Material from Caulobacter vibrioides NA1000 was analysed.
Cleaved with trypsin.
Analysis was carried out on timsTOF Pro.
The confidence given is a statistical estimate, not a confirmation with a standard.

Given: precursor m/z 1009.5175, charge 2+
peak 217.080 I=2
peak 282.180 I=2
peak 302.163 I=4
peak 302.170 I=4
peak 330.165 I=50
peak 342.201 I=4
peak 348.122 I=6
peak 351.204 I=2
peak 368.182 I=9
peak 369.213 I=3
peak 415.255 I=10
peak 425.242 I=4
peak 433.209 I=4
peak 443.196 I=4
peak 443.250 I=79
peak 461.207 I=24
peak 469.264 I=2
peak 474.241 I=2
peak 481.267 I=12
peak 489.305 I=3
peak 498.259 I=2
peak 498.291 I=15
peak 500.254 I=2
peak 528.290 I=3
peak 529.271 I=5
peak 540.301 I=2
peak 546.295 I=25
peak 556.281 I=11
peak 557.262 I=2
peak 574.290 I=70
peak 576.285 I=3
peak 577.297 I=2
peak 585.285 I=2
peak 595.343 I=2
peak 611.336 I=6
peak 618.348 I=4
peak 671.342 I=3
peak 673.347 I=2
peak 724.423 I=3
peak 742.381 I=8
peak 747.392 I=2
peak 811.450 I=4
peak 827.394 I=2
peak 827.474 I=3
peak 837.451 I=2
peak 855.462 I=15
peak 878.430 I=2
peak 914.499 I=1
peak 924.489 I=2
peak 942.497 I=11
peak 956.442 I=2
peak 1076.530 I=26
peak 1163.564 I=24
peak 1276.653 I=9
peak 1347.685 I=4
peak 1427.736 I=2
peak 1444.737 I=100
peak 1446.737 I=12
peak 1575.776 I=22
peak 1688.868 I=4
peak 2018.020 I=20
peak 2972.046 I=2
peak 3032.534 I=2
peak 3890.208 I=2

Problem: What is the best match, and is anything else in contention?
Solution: TDILMPALSPTMEEGTLAK
ID confidence: very strong, 99%
Other possibilities: nothing close

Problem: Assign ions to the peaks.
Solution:
- 1444.737: y14
- 443.250: b4
- 574.290: b5
- 330.165: b3
- 1076.530: y10
- 546.295: a5
- 1163.564: y11
- 1575.776: y15
- 2018.020: precursor
- 855.462: b8
- 556.281: b5-H2O
- 942.497: b9
- 415.255: y4-NH3
- 1276.653: y12
- 742.381: b7
- 425.242: b4-H2O
- 618.348: y6
- 302.170: a3
- 342.201: int(DIL)
- 1688.868: y16
- 1347.685: y13
- 489.305: y5
- 369.213: int(PALS)
- 827.474: a8
- 671.342: b6
- 217.080: b2
- 282.180: int(PAL)
- 924.489: b9-H2O
- 878.430: y8
- 747.392: y7
- 837.451: b8-H2O
- 914.499: a9